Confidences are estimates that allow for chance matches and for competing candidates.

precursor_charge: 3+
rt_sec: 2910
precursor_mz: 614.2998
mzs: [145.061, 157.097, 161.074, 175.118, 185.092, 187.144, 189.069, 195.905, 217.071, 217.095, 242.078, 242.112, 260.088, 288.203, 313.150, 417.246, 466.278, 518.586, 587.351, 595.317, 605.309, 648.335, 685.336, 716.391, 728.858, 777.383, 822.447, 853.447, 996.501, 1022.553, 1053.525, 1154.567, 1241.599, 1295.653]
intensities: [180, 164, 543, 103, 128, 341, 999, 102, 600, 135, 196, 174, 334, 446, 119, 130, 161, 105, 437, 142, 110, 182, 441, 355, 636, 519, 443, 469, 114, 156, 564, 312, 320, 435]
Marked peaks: 175.118: y1; 288.203: y2; 417.246: y3; 587.351: y5; 716.391: y6; 853.447: y7; 996.501: y8; 1053.525: y9; 1154.567: y10; 1241.599: y11; 685.336: y13++; 728.858: y14++; 777.383: y15++; 518.586: y15+++; 189.069: b2; 161.074: a2; 145.061: int SG; 157.097: int PS-CO; 185.092: int PS; 242.112: int PSG; 313.150: int PSGA
Possible peptides:
#1 GMVPSGASTGE(me)HEAVELR (0.90)
PTMs: methylation on E11
Elemental formula: C76H125N23O28S
Precursor error: -0.5 ppm
Intensity explained: 69%
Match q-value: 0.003
Protein: Enolase (eno, Q8DTS9)
Protein positions: 35-52
Organism: Streptococcus mutans
Precursor neutral mass: 1839.878 Da
Order not shown by the fragments: G1-M2, G6-A7, A14-V15

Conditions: The sample was prepared from Streptococcus mutans serotype C. Conditions of this sample: material: cytoplasmic membrane; medium: Terleckyj defined medium; genotype: sfp deletion. Proteolysis: trypsin. The instrument was Q Exactive HF.